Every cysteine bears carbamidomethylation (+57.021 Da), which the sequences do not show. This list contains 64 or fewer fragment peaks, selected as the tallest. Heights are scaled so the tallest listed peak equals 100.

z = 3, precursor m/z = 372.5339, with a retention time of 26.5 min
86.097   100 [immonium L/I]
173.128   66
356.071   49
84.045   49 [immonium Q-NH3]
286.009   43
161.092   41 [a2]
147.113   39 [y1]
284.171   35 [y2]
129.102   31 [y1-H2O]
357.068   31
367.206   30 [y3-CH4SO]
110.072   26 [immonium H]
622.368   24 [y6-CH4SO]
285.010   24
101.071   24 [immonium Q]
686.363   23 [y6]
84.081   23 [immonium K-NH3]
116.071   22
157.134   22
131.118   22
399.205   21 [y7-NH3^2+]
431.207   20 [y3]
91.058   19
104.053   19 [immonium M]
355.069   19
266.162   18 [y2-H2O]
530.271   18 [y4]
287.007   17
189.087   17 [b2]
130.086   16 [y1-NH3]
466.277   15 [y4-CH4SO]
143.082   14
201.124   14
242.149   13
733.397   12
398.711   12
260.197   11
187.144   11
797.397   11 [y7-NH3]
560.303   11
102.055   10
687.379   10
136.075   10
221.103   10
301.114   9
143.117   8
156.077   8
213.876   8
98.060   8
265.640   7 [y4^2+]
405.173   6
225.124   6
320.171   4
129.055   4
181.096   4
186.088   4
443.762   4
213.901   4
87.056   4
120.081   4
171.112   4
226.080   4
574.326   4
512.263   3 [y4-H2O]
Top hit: TSLQGVVM(+15.99)HK
How sure: 99%
Mods: oxidation on M8 | Calculated mass: 1114.5805 Da | Explained intensity: 52% | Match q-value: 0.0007 | Protein: Uncharacterized protein (DPMN_145644, A0A9D4J1D9) | Position in protein: 477-486 | Precursor neutral mass: 1114.580 Da | Residues the ladder does not order: T1-S2, L3-Q4, G5-V6

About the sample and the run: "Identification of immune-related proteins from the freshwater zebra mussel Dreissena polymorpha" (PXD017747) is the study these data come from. Derived from Dreissena polymorpha. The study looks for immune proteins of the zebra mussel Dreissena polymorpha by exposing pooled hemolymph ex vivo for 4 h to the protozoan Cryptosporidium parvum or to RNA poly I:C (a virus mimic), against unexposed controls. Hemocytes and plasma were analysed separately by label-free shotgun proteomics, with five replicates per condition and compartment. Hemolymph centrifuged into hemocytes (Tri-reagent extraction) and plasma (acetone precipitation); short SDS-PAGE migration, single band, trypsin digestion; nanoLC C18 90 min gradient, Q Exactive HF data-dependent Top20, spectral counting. The sample was digested using trypsin. Acquisition instrument: Q Exactive HF.